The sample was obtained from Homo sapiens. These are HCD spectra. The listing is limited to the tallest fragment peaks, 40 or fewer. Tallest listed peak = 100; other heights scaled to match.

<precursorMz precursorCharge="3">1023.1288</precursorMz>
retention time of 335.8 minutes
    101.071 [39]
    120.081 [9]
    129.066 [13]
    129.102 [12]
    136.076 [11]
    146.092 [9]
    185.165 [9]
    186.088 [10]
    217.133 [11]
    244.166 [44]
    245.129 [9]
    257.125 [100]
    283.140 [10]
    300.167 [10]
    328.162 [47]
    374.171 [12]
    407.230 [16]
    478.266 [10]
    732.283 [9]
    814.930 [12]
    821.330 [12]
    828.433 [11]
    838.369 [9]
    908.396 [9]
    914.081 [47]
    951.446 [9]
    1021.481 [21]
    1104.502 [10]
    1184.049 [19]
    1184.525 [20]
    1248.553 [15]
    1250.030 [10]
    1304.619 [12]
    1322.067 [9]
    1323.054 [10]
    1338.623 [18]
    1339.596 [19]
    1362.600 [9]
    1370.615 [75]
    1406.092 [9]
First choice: AGQAPFEGEDEDELFQSIM[+15.9949]EHNVAYPK
Estimated confidence: high
Precursor error: +3.0 ppm | From protein: Protein kinase C beta type (PRKCB, P05771) | Residues: 536-562 | Observed mass: 3066.365 Da | Stretches of unproven order: A1-G2, G8-Q16, S17-I18, M19-E20, H21-V23, P26-K27
What each peak is:
    101.071 [39] a2
    120.081 [9] Imm-F
    129.066 [13] b2
    129.102 [12] y1-H2O
    136.076 [11] Imm-Y
    146.092 [9] ?
    185.165 [9] ?
    186.088 [10] int(GQ)
    217.133 [11] int(PF-CO)
    244.166 [44] y2
    245.129 [9] int(PF)
    257.125 [100] b3
    283.140 [10] ?
    300.167 [10] a4
    328.162 [47] b4
    374.171 [12] int(PFE)
    407.230 [16] y3
    478.266 [10] y4
    732.283 [9] ?
    814.930 [12] ?
    821.330 [12] ?
    828.433 [11] y7
    838.369 [9] ?
    908.396 [9] ?
    914.081 [47] ?
    951.446 [9] ?
    1021.481 [21] ?
    1104.502 [10] y9
    1184.049 [19] y20(2+)
    1184.525 [20] ?
    1248.553 [15] y21(2+)
    1250.030 [10] ?
    1304.619 [12] y11
    1322.067 [9] y22(2+)
    1323.054 [10] ?
    1338.623 [18] ?
    1339.596 [19] ?
    1362.600 [9] ?
    1370.615 [75] y23(2+)
    1406.092 [9] ?